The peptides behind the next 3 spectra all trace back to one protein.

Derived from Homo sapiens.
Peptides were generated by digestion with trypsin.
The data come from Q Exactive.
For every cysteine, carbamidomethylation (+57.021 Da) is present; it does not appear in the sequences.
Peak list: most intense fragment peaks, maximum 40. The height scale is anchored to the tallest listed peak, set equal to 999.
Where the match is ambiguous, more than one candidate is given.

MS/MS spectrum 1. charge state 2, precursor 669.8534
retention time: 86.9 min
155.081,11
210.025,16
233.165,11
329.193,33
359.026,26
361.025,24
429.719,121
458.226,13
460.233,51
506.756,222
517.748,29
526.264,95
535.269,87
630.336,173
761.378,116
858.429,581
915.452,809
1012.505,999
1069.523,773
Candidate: VGLGPGPMGLMGPR
Match confidence: 99%
Assignments:
155.081,11 = internal-GP
210.025,16 = ?
233.165,11 = ?
329.193,33 = y3
359.026,26 = ?
361.025,24 = ?
429.719,121 = y8++
458.226,13 = y9++
460.233,51 = y4
506.756,222 = y10++
517.748,29 = ?
526.264,95 = ?
535.269,87 = y11++
630.336,173 = y6
761.378,116 = y7
858.429,581 = y8
915.452,809 = y9
1012.505,999 = y10
1069.523,773 = y11

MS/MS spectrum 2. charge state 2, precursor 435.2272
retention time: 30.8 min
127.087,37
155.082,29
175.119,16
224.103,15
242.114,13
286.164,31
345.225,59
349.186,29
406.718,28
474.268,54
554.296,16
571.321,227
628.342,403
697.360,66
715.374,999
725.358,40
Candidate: GPSGPQ[+0.9840]GIR
Match confidence: 99%
Assignments:
127.087,37 = a2
155.082,29 = b2
175.119,16 = y1
224.103,15 = b3-H2O
242.114,13 = b3
286.164,31 = y5++
345.225,59 = y3
349.186,29 = y7-H2O++
406.718,28 = y8++
474.268,54 = y4
554.296,16 = y5-NH3
571.321,227 = y5
628.342,403 = y6
697.360,66 = y7-H2O
715.374,999 = y7
725.358,40 = ?

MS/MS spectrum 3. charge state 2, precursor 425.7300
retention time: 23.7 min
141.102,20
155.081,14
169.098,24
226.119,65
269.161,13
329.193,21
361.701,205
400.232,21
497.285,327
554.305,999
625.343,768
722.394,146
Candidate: AGPAGPAGPR
Match confidence: 99%
Assignments:
141.102,20 = internal-PA-CO
155.081,14 = internal-GP
169.098,24 = internal-PA
226.119,65 = b3
269.161,13 = ?
329.193,21 = y3
361.701,205 = y8++
400.232,21 = y4
497.285,327 = y5
554.305,999 = y6
625.343,768 = y7
722.394,146 = y8

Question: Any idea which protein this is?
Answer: Collagen alpha-2(I) chain (COL1A2, P08123).

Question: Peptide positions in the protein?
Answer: VGLGPGPMGLMGPR (86-99), AGPAGPAGPR (273-282), GPSGPQGIR (997-1005).

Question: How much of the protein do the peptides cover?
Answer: Sequence coverage: 33/1366 residues, 2%.